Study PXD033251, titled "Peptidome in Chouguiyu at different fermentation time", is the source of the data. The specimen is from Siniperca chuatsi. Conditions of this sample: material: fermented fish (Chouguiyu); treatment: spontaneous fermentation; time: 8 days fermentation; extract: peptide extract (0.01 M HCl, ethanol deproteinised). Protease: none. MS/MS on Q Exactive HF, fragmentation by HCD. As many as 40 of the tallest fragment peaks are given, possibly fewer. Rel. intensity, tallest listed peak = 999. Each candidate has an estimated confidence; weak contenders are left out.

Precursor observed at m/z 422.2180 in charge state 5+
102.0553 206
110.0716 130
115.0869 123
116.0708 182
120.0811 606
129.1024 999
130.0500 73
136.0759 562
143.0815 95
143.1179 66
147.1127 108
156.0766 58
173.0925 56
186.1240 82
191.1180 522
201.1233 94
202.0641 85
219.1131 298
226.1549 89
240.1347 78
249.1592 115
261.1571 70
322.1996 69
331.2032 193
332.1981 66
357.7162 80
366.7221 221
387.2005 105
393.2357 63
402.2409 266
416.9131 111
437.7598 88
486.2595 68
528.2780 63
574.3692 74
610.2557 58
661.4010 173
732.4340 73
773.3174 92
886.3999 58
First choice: AFLYASHGAADEAAASGKKGGK, high, 90%
Elemental formula: C92H143N27O30
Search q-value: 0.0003
Measured neutral mass: 2106.054 Da
Residues the ladder does not order: A1-F2, Y4-E12, G17-K19
Peaks accounted for: y_1 (147.1127) | y_3 (261.1571) | y_6 (574.3692) | y_7 (661.4010) | y_7^2+ (331.2032) | y_8 (732.4340) | y_8^2+ (366.7221) | y_9^2+ (402.2409) | y_10^2+ (437.7598) | b_2 (219.1131) | b_3 (332.1981) | y_1-H2O (129.1024) | y_2-H2O (186.1240) | y_7-H2O^2+ (322.1996) | y_8-H2O^2+ (357.7162) | y_9-H2O^2+ (393.2357) | a_2 (191.1180) | int AA-CO (115.0869) | int AA (143.0815) | Imm-E (102.0553) | Imm-H (110.0716) | Imm-F (120.0811) | Imm-Y (136.0759)